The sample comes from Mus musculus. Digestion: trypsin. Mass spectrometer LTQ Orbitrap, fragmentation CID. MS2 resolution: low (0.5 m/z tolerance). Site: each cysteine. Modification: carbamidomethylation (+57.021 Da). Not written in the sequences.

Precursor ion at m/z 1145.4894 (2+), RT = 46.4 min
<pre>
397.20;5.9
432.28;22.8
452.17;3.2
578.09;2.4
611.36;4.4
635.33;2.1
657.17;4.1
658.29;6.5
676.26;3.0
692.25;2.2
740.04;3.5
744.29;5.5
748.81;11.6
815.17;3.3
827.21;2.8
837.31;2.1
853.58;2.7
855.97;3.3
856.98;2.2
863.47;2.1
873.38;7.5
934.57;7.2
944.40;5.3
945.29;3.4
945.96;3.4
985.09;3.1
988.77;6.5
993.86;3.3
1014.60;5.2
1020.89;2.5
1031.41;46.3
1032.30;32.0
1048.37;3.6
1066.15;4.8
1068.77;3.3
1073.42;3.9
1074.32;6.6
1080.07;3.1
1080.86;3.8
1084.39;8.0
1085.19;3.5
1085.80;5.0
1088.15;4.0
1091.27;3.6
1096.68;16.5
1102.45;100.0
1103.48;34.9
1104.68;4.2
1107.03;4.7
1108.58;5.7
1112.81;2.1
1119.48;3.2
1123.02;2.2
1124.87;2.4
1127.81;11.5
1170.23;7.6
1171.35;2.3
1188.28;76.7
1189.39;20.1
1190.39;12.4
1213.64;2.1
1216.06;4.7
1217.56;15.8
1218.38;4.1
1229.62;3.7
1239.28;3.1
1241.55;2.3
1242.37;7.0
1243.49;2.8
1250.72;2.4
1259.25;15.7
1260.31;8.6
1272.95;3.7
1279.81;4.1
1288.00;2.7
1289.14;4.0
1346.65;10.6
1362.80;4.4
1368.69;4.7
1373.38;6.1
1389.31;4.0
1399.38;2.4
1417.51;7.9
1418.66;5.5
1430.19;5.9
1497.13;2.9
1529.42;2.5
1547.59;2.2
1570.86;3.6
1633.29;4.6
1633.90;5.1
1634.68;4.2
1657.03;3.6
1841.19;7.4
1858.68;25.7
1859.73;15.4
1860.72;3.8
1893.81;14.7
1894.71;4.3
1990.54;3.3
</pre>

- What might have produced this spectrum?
  PPSDMESEAEDAPWNSDGLSR
Certainty: 0.99
Not ruled out: n/a

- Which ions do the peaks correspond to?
  y4 432.28; y8 934.57; y9 1031.41; y10 1102.45; y11 1217.56; y12 1346.65; y13 1417.51; y17 1893.81; b4 397.20; b6 657.17; b7 744.29; b8 873.38; b9 944.40; b10 1073.42; b11 1188.28; b12 1259.25; b17 1858.68; y10-H2O 1084.39; b12-H2O 1241.55; b9 M+1 945.29; y9 M+1 1032.30; y10 M+1 1103.48; b11 M+1 1189.39; y11 M+1 1218.38; b12 M+1 1260.31; y13 M+1 1418.66; b17 M+1 1859.73; y17 M+1 1894.71

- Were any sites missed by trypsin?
  No.

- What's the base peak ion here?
  At m/z 1102.45: y10, corresponding to the last 10 residues (APWNSDGLSR), charge 1+.

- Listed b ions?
  b4, b6, b7, b8, b9, b10, b11, b12 and b17.